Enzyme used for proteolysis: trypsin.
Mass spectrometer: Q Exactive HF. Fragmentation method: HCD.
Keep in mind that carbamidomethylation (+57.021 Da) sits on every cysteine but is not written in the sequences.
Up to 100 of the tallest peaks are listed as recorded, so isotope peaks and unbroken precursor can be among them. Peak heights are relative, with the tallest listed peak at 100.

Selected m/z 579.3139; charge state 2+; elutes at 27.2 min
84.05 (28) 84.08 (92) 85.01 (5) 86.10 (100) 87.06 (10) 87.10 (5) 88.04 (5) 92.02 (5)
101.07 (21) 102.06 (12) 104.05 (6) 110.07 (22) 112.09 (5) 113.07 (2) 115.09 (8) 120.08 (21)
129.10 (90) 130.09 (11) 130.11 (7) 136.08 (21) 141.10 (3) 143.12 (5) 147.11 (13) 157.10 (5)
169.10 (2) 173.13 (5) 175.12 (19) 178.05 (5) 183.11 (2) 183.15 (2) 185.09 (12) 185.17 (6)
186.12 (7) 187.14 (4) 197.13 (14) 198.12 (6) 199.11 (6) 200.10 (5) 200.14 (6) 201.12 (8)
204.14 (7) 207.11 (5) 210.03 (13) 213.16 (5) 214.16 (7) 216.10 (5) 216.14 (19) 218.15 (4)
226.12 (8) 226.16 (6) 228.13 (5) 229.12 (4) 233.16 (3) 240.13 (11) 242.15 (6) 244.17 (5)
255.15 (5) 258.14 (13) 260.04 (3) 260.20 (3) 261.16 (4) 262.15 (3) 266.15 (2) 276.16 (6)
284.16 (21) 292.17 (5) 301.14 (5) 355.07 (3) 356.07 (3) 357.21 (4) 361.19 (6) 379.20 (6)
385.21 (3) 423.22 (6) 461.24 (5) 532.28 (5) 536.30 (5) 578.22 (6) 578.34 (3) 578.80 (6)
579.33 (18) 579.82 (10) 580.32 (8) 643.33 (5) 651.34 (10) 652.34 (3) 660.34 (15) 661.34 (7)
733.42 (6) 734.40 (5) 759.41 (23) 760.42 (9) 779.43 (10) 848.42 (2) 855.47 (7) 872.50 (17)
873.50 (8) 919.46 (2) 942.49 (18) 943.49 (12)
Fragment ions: 84.05 [imm E-H2O]; 84.08 [imm K-NH3]; 86.10 [imm L/I]; 87.10 [imm L/I isotope]; 88.04 [imm D]; 102.06 [imm E]; 120.08 [imm F]; 129.10 [y1-H2O+]; 130.09 [y1-NH3+]; 130.11 [y1-H2O+ isotope]; 136.08 [imm Y]; 147.11 [y1+]; 198.12 [b2-H2O+]; 199.11 [b2-NH3+]; 216.14 [b2+]; 258.14 [y2-H2O+]; 276.16 [y2+]; 357.21 [int. KDL]; 361.19 [b3-H2O+]; 379.20 [b3+]; 423.22 [y3+]; 536.30 [y4+]; 651.34 [y5+]; 779.43 [y6+]; 942.49 [y7+]; 943.49 [y7+ isotope]
Possible identities:
#1 SKYKDLFEK | 0.99
Mods: none | Theoretical neutral mass: 1156.6128 Da | Backbone bonds with an ion: 7 of 8 | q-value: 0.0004 | Observed mass: 1156.613 Da | Order taken from the database: S1-K2